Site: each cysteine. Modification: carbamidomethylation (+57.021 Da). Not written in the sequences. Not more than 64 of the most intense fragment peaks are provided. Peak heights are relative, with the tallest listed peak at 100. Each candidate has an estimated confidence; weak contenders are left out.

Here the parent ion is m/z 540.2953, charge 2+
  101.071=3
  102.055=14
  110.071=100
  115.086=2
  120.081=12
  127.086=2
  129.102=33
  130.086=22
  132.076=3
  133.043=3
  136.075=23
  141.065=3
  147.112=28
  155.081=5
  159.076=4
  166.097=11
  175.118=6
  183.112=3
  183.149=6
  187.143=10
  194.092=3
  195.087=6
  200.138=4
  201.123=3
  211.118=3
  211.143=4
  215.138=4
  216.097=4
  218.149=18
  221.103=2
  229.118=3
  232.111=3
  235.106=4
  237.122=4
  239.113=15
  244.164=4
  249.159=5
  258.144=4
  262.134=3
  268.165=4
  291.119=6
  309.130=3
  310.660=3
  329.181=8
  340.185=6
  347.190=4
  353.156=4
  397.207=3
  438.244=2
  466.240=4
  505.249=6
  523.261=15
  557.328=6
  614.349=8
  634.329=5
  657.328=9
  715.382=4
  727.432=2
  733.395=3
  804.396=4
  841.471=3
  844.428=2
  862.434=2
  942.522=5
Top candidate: HTNLGPLEAK
Confidence: confident
Mods: none | Precursor mass error: -1.0 ppm | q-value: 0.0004 | From protein: Complement C8 alpha chain (C8A, A0A5F5PQS3) | Neutral mass: 1078.576 Da | Order taken from the database: none
Matched peaks:
  101.071=3 "unassigned"
  102.055=14 "imm. E"
  110.071=100 "imm. H"
  115.086=2 "unassigned"
  120.081=12 "unassigned"
  127.086=2 "internal GP-CO"
  129.102=33 "y1-H2O"
  130.086=22 "y1-NH3"
  132.076=3 "unassigned"
  133.043=3 "unassigned"
  136.075=23 "unassigned"
  141.065=3 "unassigned"
  147.112=28 "y1"
  155.081=5 "internal GP"
  159.076=4 "unassigned"
  166.097=11 "unassigned"
  175.118=6 "unassigned"
  183.112=3 "unassigned"
  183.149=6 "internal PL-CO"
  187.143=10 "unassigned"
  194.092=3 "unassigned"
  195.087=6 "unassigned"
  200.138=4 "y2-H2O"
  201.123=3 "y2-NH3"
  211.118=3 "a2"
  211.143=4 "internal PL"
  215.138=4 "unassigned"
  216.097=4 "internal TN"
  218.149=18 "y2"
  221.103=2 "b2-H2O"
  229.118=3 "unassigned"
  232.111=3 "unassigned"
  235.106=4 "unassigned"
  237.122=4 "unassigned"
  239.113=15 "b2"
  244.164=4 "unassigned"
  249.159=5 "unassigned"
  258.144=4 "unassigned"
  262.134=3 "b5^2+"
  268.165=4 "internal LGP"
  291.119=6 "unassigned"
  309.130=3 "unassigned"
  310.660=3 "b6^2+"
  329.181=8 "y3-H2O"
  340.185=6 "internal PLE"
  347.190=4 "y3"
  353.156=4 "b3"
  397.207=3 "internal GPLE"
  438.244=2 "a4"
  466.240=4 "b4"
  505.249=6 "b5-H2O"
  523.261=15 "b5"
  557.328=6 "y5"
  614.349=8 "y6"
  634.329=5 "unassigned"
  657.328=9 "unassigned"
  715.382=4 "b7-H2O"
  727.432=2 "y7"
  733.395=3 "b7"
  804.396=4 "unassigned"
  841.471=3 "y8"
  844.428=2 "b8-H2O"
  862.434=2 "b8"
  942.522=5 "y9"

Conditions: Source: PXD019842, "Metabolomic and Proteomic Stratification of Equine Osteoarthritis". Material from Equus caballus was analysed. Sample conditions: material: synovial fluid; extract: ProteoMiner depleted. Protein digestion was performed with trypsin. Instrument = Q Exactive.